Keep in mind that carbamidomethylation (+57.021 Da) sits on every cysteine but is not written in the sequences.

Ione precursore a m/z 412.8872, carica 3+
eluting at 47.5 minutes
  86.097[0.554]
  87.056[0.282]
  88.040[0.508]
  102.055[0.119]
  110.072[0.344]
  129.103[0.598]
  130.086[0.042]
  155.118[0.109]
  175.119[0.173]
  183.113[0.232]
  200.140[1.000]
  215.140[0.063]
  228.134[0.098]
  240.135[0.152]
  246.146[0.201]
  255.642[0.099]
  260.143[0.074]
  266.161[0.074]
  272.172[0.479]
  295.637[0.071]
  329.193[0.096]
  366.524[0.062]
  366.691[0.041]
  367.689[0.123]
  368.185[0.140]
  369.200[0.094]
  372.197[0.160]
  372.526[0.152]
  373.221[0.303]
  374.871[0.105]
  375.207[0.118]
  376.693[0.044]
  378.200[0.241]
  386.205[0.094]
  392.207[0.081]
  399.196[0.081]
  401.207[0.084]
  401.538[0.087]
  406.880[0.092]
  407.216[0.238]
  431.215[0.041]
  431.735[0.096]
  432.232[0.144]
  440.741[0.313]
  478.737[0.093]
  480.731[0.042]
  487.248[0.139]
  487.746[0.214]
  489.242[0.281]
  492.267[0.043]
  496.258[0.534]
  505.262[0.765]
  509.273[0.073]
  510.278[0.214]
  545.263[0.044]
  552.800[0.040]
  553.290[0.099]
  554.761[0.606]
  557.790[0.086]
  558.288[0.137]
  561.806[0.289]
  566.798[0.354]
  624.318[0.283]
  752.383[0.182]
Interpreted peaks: 175.119 [y1], 272.172 [y2], 373.221 [y3], 510.278 [y4], 255.642 [y4++], 624.318 [y5], 752.383 [y6], 376.693 [y6++], 440.741 [y7++], 505.262 [y8++], 561.806 [y9++], 374.871 [y9+++], 228.134 [b2], 492.267 [y4-H2O], 367.689 [y6-H2O++], 368.185 [y6-NH3++], 431.735 [y7-H2O++], 432.232 [y7-NH3++], 496.258 [y8-H2O++], 552.800 [y9-H2O++], 553.290 [y9-NH3++], 87.056 [a1], 200.140 [a2], 406.880 [parent-H2O+++], 407.216 [parent-NH3+++], 386.205 [internal EKQ], 86.097 [L/I immonium], 102.055 [E immonium], 110.072 [H immonium], 375.207 [y9+++ M+1]
Hits:
1. NLEKQNHTPR, high, 99%
Theoretical neutral mass: 1235.6371 Da
Precursor mass error: +2.2 ppm
Intensity explained: 58%
Backbone bonds with an ion: 9 of 9
Source protein: Non-POU domain-containing octamer-binding protein (NONO, Q15233)
Location: 8-17
Organism: Homo sapiens

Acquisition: The material is from Homo sapiens. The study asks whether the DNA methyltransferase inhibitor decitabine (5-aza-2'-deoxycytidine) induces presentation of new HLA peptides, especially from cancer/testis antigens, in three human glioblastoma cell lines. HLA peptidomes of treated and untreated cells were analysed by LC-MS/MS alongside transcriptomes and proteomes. Recorded for this sample: material: glioblastoma cell line cells. Fragmentation used: HCD.